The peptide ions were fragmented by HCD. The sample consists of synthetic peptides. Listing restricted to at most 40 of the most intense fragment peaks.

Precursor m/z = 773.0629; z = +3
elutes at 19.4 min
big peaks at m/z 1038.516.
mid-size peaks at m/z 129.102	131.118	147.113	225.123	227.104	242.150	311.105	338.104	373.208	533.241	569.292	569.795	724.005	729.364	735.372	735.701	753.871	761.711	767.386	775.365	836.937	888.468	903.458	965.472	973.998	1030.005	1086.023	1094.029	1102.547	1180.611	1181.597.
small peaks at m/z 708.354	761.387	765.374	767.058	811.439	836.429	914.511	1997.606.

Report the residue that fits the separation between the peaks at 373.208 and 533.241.
The difference is 160.033, which corresponds to cysteine (C) with carbamidomethylation, residue mass 160.031.

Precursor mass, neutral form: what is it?
Applying (m/z − 1.00728) × 3 yields 2316.167 Da.

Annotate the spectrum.
| m/z | ion |
|---|---|
| 129.10 | y1-H2O |
| 147.11 | y1 |
| 225.12 | b2-NH3 |
| 227.10 | int PE |
| 242.15 | b2 |
| 373.21 | y3 |
| 533.24 | y4 |
| 569.29 | y9²⁺ |
| 569.80 | y9²⁺ iso1 |
| 735.37 | y19³⁺ |
| 735.70 | y19³⁺ iso1 |
| 753.87 | y13²⁺ |
| 765.37 | int PHKEIC[Carbamidomethyl] |
| 767.06 | precursor-H2O³⁺ |
| 767.39 | precursor-NH3³⁺ |
| 775.37 | y6 |
| 811.44 | b7 |
| 836.43 | b15²⁺ |
| 836.94 | b15²⁺ iso1 |
| 888.47 | y15²⁺ |
| 903.46 | y7 |
| 965.47 | y17-NH3²⁺ |
| 974.00 | y17²⁺ |
| 1030.01 | y18-NH3²⁺ |
| 1038.52 | y18²⁺ |
| 1086.02 | b19²⁺ |
| 1094.03 | y19-NH3²⁺ |
| 1102.55 | y19²⁺ |
| 1180.61 | b11 |

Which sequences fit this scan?
1. IQEGNLRPGTNPHKEIC[Carbamidomethyl]PEK - 99%